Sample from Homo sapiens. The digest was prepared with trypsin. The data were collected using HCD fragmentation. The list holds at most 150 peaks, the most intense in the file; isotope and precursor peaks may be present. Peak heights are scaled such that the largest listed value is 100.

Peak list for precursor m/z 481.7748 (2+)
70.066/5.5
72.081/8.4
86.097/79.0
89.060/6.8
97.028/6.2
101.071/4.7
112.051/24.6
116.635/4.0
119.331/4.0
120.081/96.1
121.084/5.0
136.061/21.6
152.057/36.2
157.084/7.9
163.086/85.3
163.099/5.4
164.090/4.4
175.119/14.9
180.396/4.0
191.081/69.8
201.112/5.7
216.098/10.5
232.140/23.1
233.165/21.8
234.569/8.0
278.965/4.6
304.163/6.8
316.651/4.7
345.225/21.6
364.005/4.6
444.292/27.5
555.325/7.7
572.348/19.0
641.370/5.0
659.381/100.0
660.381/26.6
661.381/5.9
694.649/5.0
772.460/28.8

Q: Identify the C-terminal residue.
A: Arginine (R).

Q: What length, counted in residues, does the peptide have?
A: A total of 8 residues.

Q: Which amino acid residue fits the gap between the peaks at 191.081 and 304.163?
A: The peaks are 113.082 apart, matching leucine or isoleucine (L/I) with residue mass 113.084.

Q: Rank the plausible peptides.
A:
1. [+43.0058]-FLSQVLGR, probability 0.99

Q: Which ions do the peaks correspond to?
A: y1 at 175.119, y2 at 232.140, y3 at 345.225, y4 at 444.292, y5 at 572.348, y6 at 659.381, y7 at 772.460, b1 at 191.081, b2 at 304.163, y5-NH3 at 555.325, y6-H2O at 641.370, a1 at 163.086, int SQ at 216.098, V immonium at 72.081, L/I immonium at 86.097, Q immonium at 101.071, F immonium at 120.081, F immonium iso1 at 121.084, a1 iso1 at 164.090, y6 iso1 at 660.381, y6 iso2 at 661.381

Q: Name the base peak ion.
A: Ion y6 is the peak at m/z 659.381: the last 6 residues (SQVLGR), charge 1+.

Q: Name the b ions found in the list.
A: b1 and b2.

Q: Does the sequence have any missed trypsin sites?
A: There are none.